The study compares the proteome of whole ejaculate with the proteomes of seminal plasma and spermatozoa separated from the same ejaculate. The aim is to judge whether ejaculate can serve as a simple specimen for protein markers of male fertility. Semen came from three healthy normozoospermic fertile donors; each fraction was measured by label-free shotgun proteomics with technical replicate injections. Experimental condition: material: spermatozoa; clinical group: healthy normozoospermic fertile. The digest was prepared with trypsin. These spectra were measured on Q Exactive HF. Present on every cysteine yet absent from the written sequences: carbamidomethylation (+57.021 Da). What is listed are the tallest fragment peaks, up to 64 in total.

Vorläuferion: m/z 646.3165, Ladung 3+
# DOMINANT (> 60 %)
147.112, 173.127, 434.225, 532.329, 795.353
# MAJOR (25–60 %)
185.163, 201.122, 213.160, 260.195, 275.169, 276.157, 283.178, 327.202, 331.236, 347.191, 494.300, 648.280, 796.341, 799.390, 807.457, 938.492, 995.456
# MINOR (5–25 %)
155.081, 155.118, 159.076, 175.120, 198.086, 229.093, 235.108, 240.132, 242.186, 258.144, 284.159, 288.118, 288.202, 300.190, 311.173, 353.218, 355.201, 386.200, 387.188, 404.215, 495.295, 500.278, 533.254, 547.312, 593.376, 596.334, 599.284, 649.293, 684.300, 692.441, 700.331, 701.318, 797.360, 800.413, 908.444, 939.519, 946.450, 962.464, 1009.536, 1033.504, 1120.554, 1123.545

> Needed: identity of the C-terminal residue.
K = lysine.

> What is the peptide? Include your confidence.
VLNNMEIGASLFDEEGAK, probability 99%

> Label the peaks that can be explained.
147.112 (y(1)) | 275.169 (y(3)) | 404.215 (y(4)) | 533.254 (y(5)) | 648.280 (y(6)) | 795.353 (y(7)) | 908.444 (y(8)) | 995.456 (y(9)) | 1123.545 (y(11)) | 213.160 (b(2)) | 327.202 (b(3)) | 701.318 (b(6)) | 201.122 (y(2)-NH3) | 258.144 (y(3)-NH3) | 386.200 (y(4)-H2O) | 387.188 (y(4)-NH3) | 797.360 (y(15)-NH3^2) | 684.300 (b(6)-NH3) | 185.163 (a(2))

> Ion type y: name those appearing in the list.
y1, y3, y4, y5, y6, y7, y8, y9 and y11.